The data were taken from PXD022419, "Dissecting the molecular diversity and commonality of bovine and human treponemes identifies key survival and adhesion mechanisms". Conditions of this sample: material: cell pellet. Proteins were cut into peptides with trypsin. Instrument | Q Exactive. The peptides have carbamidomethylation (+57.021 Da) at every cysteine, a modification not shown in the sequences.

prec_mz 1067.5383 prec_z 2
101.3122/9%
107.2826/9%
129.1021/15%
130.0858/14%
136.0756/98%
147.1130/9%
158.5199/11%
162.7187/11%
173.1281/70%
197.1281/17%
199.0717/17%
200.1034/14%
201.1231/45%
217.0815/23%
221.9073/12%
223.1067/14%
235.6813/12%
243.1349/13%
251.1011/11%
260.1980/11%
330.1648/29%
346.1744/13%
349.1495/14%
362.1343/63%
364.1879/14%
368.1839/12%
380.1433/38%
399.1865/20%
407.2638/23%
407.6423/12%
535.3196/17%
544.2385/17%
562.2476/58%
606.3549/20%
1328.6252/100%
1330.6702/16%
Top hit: SIYSEIIGSETNAYAQFLK 90%
Mods: none
Mass error: -0.4 ppm
Explained intensity: 82%
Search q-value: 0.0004
From protein: Methyl-accepting chemotaxis protein (HMPREF9195_02352, A0AA87TDW5)
Protein positions: 227-245
What each peak is: y1-H2O 129.1021, y1-NH3 130.0858, immonium Y 136.0756, y1 147.1130, a2 173.1281, SE-H2O internal 199.0717, AQ internal 200.1034, b2 201.1231, SE internal 217.0815, YS-CO internal 223.1067, EI internal 243.1349, YS internal 251.1011, y2 260.1980, SEI internal 330.1648, b3-H2O 346.1744, NAY internal 349.1495, YSE-H2O internal 362.1343, b3 364.1879, YSE internal 380.1433, y3 407.2638, y4 535.3196, b5-H2O 562.2476, y5 606.3549, y12 1328.6252